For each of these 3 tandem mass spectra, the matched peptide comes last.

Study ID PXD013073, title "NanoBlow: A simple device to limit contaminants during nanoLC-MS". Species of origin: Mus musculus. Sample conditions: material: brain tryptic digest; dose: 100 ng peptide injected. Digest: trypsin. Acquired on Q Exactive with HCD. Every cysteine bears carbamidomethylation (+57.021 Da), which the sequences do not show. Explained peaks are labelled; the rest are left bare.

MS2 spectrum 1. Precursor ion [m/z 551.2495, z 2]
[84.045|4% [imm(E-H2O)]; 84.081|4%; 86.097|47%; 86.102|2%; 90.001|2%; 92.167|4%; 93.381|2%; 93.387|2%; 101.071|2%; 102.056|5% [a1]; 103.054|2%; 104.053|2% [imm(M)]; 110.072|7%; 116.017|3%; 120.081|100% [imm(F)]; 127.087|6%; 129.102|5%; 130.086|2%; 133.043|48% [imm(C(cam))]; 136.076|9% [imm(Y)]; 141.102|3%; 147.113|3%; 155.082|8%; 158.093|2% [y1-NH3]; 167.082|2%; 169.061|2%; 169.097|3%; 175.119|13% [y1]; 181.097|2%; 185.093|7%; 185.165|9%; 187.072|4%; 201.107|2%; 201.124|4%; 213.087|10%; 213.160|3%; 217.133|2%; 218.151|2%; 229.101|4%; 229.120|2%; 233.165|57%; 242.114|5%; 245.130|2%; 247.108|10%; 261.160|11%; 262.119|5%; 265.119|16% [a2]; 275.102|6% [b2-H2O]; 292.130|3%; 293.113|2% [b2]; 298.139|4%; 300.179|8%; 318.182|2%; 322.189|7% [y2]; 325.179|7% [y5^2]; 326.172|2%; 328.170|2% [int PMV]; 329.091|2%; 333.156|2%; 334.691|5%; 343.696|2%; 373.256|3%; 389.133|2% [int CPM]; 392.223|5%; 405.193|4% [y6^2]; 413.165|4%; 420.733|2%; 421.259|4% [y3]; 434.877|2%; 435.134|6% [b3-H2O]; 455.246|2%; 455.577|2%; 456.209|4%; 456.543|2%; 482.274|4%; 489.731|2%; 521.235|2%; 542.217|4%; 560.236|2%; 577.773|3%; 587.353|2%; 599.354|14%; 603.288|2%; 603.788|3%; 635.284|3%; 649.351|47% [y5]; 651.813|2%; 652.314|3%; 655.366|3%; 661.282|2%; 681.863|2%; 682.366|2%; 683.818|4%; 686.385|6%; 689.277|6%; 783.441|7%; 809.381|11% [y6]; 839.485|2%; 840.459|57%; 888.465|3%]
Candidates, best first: {"EYCPMVFR": "99%"}
PTMs: only the fixed ones | Formula: C49H72N12O13S2 | Cleavages seen: 5 of 7 | Order not shown by the fragments: E1-Y2, P4-M5

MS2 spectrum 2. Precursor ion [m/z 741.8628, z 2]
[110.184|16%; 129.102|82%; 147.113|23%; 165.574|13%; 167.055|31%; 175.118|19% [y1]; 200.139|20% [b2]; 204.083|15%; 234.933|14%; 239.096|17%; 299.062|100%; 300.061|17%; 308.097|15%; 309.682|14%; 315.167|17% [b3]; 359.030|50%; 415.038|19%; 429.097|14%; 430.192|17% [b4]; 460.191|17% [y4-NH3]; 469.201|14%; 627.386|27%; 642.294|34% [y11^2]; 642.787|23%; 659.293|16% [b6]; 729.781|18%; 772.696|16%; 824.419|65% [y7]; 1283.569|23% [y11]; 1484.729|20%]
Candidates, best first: {"AKDDQTPLHCAAR": "90%"}
PTMs: only the fixed ones | Formula: C60H99N21O21S | Cleavages seen: 5 of 12 | Protein's organism: Mus musculus | Order not shown by the fragments: A1-K2, Q5-T6, P7-A12

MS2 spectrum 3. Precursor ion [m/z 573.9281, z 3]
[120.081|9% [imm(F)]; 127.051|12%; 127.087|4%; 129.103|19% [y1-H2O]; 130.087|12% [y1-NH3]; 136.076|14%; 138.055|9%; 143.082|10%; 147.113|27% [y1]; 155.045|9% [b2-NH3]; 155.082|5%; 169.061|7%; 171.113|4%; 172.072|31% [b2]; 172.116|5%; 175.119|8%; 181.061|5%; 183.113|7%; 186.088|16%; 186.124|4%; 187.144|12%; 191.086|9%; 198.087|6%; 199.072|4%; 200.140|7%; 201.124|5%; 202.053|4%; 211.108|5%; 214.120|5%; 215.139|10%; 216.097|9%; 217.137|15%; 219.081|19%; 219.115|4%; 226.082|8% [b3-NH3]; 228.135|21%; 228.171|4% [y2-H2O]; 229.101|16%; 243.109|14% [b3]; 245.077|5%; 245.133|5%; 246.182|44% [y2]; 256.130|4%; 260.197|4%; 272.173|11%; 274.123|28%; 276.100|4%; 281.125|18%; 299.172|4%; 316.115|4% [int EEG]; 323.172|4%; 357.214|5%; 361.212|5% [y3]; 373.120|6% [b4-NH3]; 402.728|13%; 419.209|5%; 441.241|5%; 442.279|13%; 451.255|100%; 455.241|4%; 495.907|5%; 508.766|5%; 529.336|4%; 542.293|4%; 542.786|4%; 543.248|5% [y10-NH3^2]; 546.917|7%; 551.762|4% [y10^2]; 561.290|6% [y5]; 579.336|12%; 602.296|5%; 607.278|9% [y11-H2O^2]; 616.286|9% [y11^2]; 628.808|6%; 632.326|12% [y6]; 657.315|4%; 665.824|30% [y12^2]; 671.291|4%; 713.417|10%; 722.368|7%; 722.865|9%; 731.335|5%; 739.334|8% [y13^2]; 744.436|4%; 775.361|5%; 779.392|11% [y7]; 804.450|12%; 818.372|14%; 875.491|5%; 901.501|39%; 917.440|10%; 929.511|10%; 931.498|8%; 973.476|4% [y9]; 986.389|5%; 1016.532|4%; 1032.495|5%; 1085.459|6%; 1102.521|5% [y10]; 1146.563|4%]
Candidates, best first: {"GNAM[Oxidation]VEEGHFAAEDVK": "99%"}
PTMs: oxidation on M4 | Formula: C72H110N20O27S | Cleavages seen: 12 of 15 | Protein's organism: Mus musculus | Order not shown by the fragments: G1-N2, G8-H9, A12-E13